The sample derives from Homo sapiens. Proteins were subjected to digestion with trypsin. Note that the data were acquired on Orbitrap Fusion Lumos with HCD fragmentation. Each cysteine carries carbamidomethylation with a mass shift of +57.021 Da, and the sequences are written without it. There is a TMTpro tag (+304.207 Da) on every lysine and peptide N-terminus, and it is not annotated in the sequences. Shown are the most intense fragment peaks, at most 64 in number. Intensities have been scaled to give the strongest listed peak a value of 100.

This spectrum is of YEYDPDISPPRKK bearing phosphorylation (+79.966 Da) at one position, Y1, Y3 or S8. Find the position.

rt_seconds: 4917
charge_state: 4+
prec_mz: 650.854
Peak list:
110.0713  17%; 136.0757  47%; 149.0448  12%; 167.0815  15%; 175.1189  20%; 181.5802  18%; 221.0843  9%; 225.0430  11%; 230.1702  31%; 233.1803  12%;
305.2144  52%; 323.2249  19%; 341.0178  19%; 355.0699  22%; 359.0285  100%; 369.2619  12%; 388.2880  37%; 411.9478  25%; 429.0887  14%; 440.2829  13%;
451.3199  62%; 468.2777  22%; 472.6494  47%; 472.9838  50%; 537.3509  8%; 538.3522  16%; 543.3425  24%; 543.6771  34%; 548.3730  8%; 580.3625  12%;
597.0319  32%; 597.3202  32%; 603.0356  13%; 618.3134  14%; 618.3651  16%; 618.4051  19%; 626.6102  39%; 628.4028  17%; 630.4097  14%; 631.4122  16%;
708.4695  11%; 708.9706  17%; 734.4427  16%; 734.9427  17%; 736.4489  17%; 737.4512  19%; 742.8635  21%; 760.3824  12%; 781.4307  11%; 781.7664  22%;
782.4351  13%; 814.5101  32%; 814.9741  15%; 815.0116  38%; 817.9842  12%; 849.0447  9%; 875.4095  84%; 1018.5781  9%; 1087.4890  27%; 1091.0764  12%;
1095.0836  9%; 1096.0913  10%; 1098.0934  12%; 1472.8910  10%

A fit to y8++ at 814.9741, b4 at 875.4095 and b6 at 1087.4890 is obtained with S8 and not with Y3. Fits S8, not Y1: b2 at 597.3202, b4 at 875.4095 and b6 at 1087.4890. The modified site is S8, giving YEYDPDIS(+79.97)PPRKK.

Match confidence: 0.99
Assigned peaks:
y1	451.3199
y5+++	411.9478
y8++	814.9741
b1	468.2777
b2	597.3202
b3	760.3824
b4	875.4095
b6	1087.4890
y7-H3PO4++	708.4695
y9-H3PO4++	814.5101
a1	440.2829
imm. Y	136.0757
whole tag	305.2144
y7-H3PO4++ iso1	708.9706
y9-H3PO4++ iso1	815.0116